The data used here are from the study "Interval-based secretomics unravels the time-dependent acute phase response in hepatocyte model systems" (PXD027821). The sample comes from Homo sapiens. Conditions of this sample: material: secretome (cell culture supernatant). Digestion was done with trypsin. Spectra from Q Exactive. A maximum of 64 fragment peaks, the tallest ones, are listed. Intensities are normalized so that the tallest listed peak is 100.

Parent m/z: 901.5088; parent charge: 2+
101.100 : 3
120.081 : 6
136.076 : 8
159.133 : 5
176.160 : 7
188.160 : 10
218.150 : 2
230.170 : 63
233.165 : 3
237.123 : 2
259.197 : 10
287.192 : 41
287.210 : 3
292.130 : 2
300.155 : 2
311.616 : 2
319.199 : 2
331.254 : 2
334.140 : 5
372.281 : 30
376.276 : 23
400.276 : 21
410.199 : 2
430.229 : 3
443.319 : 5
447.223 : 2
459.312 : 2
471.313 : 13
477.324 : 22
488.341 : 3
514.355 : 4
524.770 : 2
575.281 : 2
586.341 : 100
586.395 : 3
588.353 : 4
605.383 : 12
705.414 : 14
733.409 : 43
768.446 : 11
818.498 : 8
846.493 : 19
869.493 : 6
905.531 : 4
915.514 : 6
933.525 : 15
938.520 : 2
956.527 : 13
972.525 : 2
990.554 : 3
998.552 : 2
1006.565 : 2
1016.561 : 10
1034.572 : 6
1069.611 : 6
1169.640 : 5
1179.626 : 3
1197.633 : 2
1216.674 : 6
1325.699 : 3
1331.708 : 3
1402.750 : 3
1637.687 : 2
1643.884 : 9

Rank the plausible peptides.
#1 [+229.1629]-GIADFLSTYQTK[+229.1629] - 0.99

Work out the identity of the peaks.
120.081 is immonium F, 136.076 is immonium Y, 230.170 is cleaved tag, 259.197 is a1, 287.192 is b1, 292.130 is int(YQ), 300.155 is int(IAD), 334.140 is int(ADF), 372.281 is a2, 376.276 is y1, 400.276 is b2, 443.319 is a3, 447.223 is int(IADF), 459.312 is y2-18, 471.313 is b3, 477.324 is y2, 586.341 is b4, 588.353 is y3-17, 605.383 is y3, 705.414 is a5, 733.409 is b5, 768.446 is y4, 818.498 is a6, 846.493 is b6, 869.493 is y5, 905.531 is a7, 915.514 is b7-18, 933.525 is b7, 938.520 is y6-18, 956.527 is y6, 1016.561 is b8-18, 1034.572 is b8, 1069.611 is y7, 1169.640 is a9, 1179.626 is b9-18, 1197.633 is b9, 1216.674 is y8, 1325.699 is b10, 1331.708 is y9, 1402.750 is y10